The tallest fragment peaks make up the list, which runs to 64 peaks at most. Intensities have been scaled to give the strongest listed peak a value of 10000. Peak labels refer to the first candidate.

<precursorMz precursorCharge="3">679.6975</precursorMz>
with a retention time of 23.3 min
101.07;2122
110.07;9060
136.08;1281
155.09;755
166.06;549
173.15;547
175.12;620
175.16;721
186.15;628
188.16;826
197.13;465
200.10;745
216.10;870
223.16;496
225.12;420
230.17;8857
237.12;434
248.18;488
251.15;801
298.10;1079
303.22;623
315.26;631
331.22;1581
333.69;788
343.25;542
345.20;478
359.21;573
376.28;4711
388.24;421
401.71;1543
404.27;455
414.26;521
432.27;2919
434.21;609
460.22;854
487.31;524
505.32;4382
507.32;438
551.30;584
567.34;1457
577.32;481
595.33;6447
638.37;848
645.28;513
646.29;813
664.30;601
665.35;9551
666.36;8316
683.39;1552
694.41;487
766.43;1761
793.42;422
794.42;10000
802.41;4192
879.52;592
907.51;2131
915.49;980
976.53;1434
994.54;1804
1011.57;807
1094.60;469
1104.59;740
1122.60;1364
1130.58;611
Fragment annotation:
794.42: y5
230.17: whole tag
376.28: y1
907.51: y6
101.07: Q immonium
331.22: b1
303.22: a1
1130.58: b7
487.31: b2
Rank 1: (+229.16)-TREWAEQLTEMGK(+229.16) - highly likely
Modifications: a TMT 6/10/11-plex tag on the N-terminus and a TMT 6/10/11-plex tag on K13 | Molecular formula: C83[13C]8H147N21[15N]2O27S | Calculated mass: 2036.0767 Da | Explained intensity: 27% | Bond coverage: 5 of 12 | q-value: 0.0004 | Source protein: SURP and G-patch domain-containing protein 1 isoform X1 (sugp1, A0A8M1RIH6) | Species: Danio rerio | Observed mass: 2036.071 Da

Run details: The biological source of the sample is Danio rerio. Proteins were subjected to digestion with trypsin. Measured on Q Exactive.